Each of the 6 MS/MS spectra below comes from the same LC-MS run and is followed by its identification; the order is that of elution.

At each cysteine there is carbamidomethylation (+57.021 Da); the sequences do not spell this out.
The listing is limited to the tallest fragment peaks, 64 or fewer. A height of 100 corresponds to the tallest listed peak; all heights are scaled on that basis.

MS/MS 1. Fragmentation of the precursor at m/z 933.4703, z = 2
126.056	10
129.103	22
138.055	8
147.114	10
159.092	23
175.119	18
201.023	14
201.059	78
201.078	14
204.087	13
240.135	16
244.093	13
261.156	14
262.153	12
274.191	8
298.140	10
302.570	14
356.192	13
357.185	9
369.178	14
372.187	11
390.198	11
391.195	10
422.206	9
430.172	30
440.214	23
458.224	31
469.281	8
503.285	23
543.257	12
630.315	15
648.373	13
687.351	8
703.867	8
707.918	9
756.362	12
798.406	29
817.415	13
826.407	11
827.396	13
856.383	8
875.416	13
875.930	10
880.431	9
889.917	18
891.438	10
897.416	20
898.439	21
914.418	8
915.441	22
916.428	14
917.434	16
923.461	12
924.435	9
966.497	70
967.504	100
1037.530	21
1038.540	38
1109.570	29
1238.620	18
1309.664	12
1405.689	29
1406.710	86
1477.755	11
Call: KEEAPAEAAPAPAPAAESR with an M+3 precursor
Certainty: fairly high, 90%
Mods: none
Peak identities: y1+ at 175.119; b2-H2O+ at 240.135; y2+ at 262.153; internal EAP at 298.140; b3-H2O+ at 369.178; y3+ at 391.195; b4-H2O+ at 440.214; b4+ at 458.224; y6+ at 630.315; y8+ at 798.406; b8+ at 826.407; b9+ at 897.416; prec-NH3++ at 923.461; y10+ at 966.497; y10+ 13C at 967.504; y11+ at 1037.530; y11+ 13C at 1038.540; y15+ at 1405.689

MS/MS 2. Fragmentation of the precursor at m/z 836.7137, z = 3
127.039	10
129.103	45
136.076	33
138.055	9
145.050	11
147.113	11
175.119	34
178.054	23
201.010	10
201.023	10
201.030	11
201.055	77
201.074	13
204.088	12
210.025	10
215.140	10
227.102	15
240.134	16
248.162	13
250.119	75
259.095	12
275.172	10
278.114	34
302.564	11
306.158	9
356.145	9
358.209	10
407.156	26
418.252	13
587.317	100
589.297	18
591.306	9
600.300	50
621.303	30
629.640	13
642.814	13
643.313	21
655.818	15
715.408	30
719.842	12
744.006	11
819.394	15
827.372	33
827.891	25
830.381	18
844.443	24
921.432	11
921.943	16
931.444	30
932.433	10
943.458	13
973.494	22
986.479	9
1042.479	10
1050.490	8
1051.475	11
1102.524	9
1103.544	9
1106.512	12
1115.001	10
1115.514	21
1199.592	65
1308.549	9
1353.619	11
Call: NYEEEKEEQQPEEEKPSVER with an M+2 precursor
Certainty: high, 99%
Mods: none
Peak identities: imm Y at 136.076; y1+ at 175.119; internal PE at 227.102; a2+ at 250.119; internal EE at 259.095; b2+ at 278.114; internal PEE at 356.145; y6++ at 358.209; b3+ at 407.156; y5+ at 587.317; y10++ at 600.300; y11-NH3++ at 655.818; y6+ at 715.408; y12-NH3++ at 719.842; y7+ at 844.443; y8+ at 973.494; y17++ at 1050.490; y18++ at 1115.001; y10+ at 1199.592

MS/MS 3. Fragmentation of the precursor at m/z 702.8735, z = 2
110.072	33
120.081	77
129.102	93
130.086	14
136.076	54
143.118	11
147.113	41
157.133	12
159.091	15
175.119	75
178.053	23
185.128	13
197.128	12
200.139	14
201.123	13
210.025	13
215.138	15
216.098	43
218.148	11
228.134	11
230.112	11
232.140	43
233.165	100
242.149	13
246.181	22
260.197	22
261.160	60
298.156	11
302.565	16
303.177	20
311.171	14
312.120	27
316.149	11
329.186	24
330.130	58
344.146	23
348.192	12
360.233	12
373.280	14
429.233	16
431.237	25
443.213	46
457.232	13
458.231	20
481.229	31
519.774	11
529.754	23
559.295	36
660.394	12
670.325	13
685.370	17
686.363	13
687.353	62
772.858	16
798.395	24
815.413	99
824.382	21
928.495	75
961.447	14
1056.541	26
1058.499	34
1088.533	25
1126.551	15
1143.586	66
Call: FLSQLQQQQQR with an M+1 precursor
Certainty: high, 99%
Mods: none
Peak identities: imm F at 120.081; y1+ at 175.119; internal LS at 201.123; internal SQ at 216.098; a2+ at 233.165; internal QL at 242.149; b2+ at 261.160; y2+ at 303.177; b3+ at 348.192; y3+ at 431.237; y4+ at 559.295; y5-NH3+ at 670.325; y5+ at 687.353; y6+ at 815.413; y7+ at 928.495; y9-NH3+ at 1126.551; y9+ at 1143.586

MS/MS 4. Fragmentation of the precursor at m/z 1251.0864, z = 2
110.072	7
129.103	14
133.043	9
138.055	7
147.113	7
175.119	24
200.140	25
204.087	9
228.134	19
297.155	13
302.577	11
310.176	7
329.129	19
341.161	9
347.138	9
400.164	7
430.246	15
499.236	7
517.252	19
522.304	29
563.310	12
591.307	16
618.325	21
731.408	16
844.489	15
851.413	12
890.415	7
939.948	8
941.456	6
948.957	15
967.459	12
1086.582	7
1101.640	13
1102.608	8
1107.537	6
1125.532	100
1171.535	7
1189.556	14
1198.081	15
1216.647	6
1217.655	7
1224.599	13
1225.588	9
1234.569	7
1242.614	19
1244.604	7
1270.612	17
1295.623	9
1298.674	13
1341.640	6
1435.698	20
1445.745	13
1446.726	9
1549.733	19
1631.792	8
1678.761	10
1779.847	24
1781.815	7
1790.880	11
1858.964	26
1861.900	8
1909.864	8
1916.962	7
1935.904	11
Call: GPWIHPEIDNPEYTPDSELYK with an M+1 precursor
Certainty: fairly high, 90%
Mods: none
Peak identities: imm H at 110.072; y1-H2O+ at 129.103; y1+ at 147.113; y2+ at 310.176; b3+ at 341.161; a5+ at 563.310; b5+ at 591.307; y7+ at 851.413; y16+ at 1909.864

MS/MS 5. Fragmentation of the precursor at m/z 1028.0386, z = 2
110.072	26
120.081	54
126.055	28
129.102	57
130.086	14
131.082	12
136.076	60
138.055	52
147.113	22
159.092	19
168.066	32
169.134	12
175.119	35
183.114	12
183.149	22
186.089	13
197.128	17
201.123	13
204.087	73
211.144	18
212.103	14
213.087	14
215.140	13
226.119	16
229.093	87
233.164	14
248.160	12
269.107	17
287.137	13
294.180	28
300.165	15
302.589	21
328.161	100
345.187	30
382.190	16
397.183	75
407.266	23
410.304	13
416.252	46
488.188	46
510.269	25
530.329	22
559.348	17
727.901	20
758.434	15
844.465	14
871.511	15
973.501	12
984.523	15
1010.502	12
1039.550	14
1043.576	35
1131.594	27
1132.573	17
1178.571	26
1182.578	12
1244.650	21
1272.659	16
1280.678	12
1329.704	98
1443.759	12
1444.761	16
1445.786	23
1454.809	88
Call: [+43.0058]-GQVCLPIISAENWKPATK
Certainty: fairly high, 85%
Mods: carbamylation on the N-terminus
Peak identities: y1-H2O+ at 129.102; y1-NH3+ at 130.086; y1+ at 147.113; imm W at 159.092; b2+ at 229.093; y2+ at 248.160; a3+ at 300.165; b3+ at 328.161; y4+ at 416.252; b4+ at 488.188; y13++ at 727.901; y7+ at 844.465; y8+ at 973.501; y10+ at 1131.594; y11+ at 1244.650; y13+ at 1454.809

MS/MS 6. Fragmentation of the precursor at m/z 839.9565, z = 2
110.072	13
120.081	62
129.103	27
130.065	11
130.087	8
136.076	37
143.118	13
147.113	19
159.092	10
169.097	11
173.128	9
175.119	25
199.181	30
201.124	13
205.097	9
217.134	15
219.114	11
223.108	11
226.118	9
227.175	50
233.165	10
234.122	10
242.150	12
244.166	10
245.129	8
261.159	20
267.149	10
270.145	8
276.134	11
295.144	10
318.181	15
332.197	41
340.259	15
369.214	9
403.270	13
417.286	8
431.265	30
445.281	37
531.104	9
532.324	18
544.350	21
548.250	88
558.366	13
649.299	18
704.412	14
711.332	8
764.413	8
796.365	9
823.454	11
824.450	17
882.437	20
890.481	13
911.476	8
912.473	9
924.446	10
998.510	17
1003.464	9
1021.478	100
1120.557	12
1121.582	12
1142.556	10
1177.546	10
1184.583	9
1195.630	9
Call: IIIFAVPGAFTPGCSK with an M+1 precursor
Certainty: high, 99%
Mods: only the fixed ones
Peak identities: imm F at 120.081; y1-H2O+ at 129.103; y1-NH3+ at 130.087; y1+ at 147.113; a2+ at 199.181; internal PGA at 226.118; b2+ at 227.175; internal GAF at 276.134; internal FAV at 318.181; internal IFA at 332.197; b3+ at 340.259; internal IFAV at 431.265; internal IIFA at 445.281; y5+ at 548.250; b5+ at 558.366; y6+ at 649.299; y7+ at 796.365; y10-H2O+ at 1003.464; y10+ at 1021.478

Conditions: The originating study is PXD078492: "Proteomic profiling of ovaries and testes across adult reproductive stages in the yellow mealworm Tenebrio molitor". The sample analysed here came from Tenebrio molitor. Digestion enzyme: trypsin. Spectra were acquired by HCD fragmentation; the instrument was Q Exactive HF.